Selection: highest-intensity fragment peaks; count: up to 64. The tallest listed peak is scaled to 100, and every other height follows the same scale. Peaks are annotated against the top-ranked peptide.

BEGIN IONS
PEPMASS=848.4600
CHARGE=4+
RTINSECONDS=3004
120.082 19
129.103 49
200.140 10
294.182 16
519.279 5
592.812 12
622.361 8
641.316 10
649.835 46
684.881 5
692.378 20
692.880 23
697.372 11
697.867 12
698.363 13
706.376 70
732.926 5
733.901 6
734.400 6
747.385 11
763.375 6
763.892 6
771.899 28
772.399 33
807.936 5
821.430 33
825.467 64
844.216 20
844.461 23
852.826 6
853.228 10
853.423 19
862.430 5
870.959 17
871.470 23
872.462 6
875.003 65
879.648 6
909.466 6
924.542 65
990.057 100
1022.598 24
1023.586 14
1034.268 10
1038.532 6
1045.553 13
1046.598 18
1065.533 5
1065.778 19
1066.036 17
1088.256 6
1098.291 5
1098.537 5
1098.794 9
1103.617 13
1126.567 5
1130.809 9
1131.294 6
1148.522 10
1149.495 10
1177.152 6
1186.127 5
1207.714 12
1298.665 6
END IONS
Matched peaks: 120.082 [imm(F)], 129.103 [b2²⁺], 294.182 [y2], 519.279 [b9²⁺], 592.812 [b10²⁺], 622.361 [y5], 641.316 [b11-NH3²⁺], 649.835 [b11²⁺], 697.372 [b12-H2O²⁺], 697.867 [b12-NH3²⁺], 698.363 [b12-NH3²⁺ iso1], 706.376 [b12²⁺], 732.926 [y14²⁺], 747.385 [b21³⁺], 763.375 [b13-NH3²⁺], 771.899 [b13²⁺], 772.399 [b13²⁺ iso1], 821.430 [b14²⁺], 825.467 [y16²⁺], 870.959 [b15²⁺], 872.462 [y24³⁺], 875.003 [y17²⁺], 924.542 [y18²⁺], 990.057 [y19²⁺], 1022.598 [y9], 1046.598 [y20²⁺], 1103.617 [y21²⁺], 1177.152 [y22²⁺], 1207.714 [y11], 1298.665 [b11]
Putative IDs:
1. KKTMKTGFDFNIMVVGQSGLGKSTLVNTLFK isolated at M+1	probable
Modifications: none
Protein's organism: Homo sapiens
Neutral mass: 3389.811 Da (M+1 peak)
Order taken from the database: T3-G7, F8-D9, G16-Q17, S18-L20, S23-V26, N27-L29, F30-K31

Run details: Organism of origin: Homo sapiens. Enzyme: trypsin. How were the ions fragmented? By HCD.